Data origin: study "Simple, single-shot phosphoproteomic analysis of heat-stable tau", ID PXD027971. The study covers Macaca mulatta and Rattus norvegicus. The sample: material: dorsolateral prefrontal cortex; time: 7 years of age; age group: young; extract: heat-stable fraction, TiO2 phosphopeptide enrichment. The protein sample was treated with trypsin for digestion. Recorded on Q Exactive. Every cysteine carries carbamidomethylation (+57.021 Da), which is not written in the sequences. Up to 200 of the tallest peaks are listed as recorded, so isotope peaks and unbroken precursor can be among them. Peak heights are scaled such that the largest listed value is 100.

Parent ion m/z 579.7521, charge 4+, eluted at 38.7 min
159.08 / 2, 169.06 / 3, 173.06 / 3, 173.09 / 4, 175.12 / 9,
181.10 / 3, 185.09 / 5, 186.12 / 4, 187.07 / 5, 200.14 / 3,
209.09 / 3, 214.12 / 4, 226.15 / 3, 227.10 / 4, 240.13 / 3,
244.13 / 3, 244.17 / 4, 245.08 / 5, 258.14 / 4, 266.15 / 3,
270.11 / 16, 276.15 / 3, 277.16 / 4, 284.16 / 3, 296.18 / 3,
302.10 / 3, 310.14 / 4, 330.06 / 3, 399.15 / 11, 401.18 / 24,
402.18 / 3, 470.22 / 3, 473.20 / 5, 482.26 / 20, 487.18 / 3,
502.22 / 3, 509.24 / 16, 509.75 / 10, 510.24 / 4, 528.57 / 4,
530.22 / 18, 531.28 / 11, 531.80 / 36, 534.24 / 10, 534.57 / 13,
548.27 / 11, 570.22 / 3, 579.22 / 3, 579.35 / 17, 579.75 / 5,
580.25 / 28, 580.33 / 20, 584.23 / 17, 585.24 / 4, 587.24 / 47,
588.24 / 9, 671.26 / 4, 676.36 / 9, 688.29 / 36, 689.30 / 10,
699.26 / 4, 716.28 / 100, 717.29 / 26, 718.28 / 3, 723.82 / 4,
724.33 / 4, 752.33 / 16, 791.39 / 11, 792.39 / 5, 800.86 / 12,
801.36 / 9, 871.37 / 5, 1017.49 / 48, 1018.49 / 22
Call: REDEGEPGDEGQPEDKGSQEK, probability 0.99
Modifications: none; Precursor mass error: +0.3 ppm; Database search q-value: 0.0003; Protein's organism: Macaca mulatta; Stretches of unproven order: R1-D3, D9-Q12, P13-E14, G17-Q19, E20-K21
Peaks accounted for:
276.15 → y2 +EK
548.27 → y5 +GSQ
676.36 → y6 +K
791.39 → y7 +D
1017.49 → y9 +PE
509.24 → y9 2+
723.82 → y13 2+
752.33 → y14 2+ +G
800.86 → y15 2+ +P
534.24 → y15 3+
401.18 → b3 +RED
530.22 → b4 +E
587.24 → b5 +G
716.28 → b6 +E
258.14 → y2-H2O
699.26 → b6-NH3
502.22 → a4
688.29 → a6
579.75 → p 4+
159.08 → int. EG-CO
169.06 → int. EG-H2O
173.06 → int. GD
186.12 → int. KG
187.07 → int. EG
209.09 → int. EP-H2O
227.10 → int. EP
245.08 → int. ED
270.11 → int. PGD
302.10 → int. DEG
399.15 → int. EPGD
584.23 → int. PGDEGQ
402.18 → b3 isotope
509.75 → y9 2+ isotope
534.57 → y15 3+ isotope
588.24 → b5 isotope
689.30 → a6 isotope
717.29 → b6 isotope
724.33 → y13 2+ isotope
792.39 → y7 isotope
801.36 → y15 2+ isotope
1018.49 → y9 isotope